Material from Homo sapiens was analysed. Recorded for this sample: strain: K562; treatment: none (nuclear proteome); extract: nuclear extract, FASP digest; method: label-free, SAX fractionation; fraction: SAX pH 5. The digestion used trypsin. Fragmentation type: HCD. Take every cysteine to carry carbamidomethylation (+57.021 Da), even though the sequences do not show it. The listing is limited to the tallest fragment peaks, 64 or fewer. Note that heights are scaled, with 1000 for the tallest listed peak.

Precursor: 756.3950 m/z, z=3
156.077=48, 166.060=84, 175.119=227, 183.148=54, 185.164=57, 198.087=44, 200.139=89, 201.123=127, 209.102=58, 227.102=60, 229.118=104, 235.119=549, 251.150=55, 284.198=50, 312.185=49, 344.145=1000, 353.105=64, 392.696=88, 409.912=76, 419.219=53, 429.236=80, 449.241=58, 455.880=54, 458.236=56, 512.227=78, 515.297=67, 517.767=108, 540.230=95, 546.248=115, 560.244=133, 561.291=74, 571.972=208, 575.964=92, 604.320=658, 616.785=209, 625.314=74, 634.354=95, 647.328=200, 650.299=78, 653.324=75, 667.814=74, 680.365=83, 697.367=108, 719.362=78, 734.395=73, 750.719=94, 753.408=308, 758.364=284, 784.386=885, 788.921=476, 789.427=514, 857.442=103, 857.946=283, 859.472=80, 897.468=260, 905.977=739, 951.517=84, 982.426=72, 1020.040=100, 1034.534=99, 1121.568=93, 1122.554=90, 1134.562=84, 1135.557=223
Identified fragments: y1 at 175.12, a2 at 201.12, int HA at 209.10, b2 at 229.12, int PH at 235.12, int HL at 251.15, b3 at 344.15, y6++ at 392.70, b8-H2O++ at 429.24, y7++ at 449.24, y8++ at 517.77, y9++ at 561.29, y5 at 647.33, precursor-NH3+++ at 750.72, y13++ at 753.41, y6 at 784.39, y14++ at 788.92, y14++ 13C at 789.43, y15++ at 857.44, y7 at 897.47, y16++ at 905.98, y18++ at 1020.04, y8 at 1034.53, y9 at 1121.57
Likeliest peptide: LDDLPHALSALSHLHACQLR (0.99)
Mods: only the fixed ones; Monoisotopic mass: 2266.1641 Da; Mass error: -0.4 ppm; Taxon: Homo sapiens; Precursor neutral mass: 2266.163 Da; Residues the ladder does not order: L1-D2, L8-L11, A16-L19